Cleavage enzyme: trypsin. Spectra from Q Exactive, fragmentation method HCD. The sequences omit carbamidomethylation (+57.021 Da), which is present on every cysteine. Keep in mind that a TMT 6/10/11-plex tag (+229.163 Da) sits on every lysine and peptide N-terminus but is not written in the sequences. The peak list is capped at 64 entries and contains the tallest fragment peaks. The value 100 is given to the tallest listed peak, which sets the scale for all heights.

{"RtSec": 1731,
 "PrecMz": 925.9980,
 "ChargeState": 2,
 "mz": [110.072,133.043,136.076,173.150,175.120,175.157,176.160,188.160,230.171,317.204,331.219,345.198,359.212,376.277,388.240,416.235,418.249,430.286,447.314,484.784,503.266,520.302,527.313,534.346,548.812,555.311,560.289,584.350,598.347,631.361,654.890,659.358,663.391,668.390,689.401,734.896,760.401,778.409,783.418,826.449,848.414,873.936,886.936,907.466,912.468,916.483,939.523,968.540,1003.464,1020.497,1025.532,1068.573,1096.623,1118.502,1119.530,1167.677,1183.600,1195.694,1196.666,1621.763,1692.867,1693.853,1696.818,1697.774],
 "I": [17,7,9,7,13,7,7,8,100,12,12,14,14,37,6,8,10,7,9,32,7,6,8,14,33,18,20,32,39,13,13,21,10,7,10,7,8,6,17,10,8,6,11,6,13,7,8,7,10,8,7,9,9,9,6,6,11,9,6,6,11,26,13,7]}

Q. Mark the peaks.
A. y(1) +K (376.277), y(2) +A (447.314), y(3) +S (534.346), y(4) +E (663.391), y(5) +Y (826.449), y(6) +L (939.523), y(7) +E (1068.573), y(8) +D (1183.600), b(1) +T (331.219), b(2) +S (418.249), b(3) +H (555.311), b(4) +I (668.390), b(5) +D (783.418), b(6) +E (912.468), b(7) +L (1025.532), y(2)-17 (430.286), a(3) (527.313), H immonium (110.072), Y immonium (136.076), cleaved tag (230.171)

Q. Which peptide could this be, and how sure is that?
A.
1. TSHIDELYESAK: 99%

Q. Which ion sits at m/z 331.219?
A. m/z 331.219 is b(1): the first residue (T), charge 1+.